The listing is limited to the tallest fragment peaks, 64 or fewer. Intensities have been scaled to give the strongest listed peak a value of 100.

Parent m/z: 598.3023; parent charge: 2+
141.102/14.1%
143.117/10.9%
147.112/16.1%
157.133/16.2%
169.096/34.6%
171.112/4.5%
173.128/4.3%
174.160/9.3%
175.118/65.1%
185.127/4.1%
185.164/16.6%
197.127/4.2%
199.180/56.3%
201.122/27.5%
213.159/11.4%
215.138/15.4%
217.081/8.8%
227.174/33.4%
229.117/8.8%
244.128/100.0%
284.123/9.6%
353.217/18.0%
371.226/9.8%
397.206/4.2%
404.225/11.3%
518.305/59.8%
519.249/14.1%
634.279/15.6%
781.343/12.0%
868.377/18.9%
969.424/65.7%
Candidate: ILTSFDDASAR
ID confidence: 99%
Chemical formula: C51H82N14O19 | Calculated monoisotopic mass: 1194.5881 Da | Mass error: +1.7 ppm | Share of listed intensity explained: 45% | Cleavages seen: 7 of 10 | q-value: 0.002 | Order taken from the database: A8-A10
What each peak is:
y1	175.118
int LT-H2O	197.127
a2	199.180
int LT	215.138
b2	227.174
y4	404.225
y5	519.249
y6	634.279
y7	781.343
y8	868.377
y9	969.424

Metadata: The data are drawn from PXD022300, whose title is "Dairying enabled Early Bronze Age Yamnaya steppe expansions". Experimental condition: organism: Homo sapiens; material: dental calculus (ancient). Proteolysis: trypsin. Instrument for these spectra: Q Exactive HF.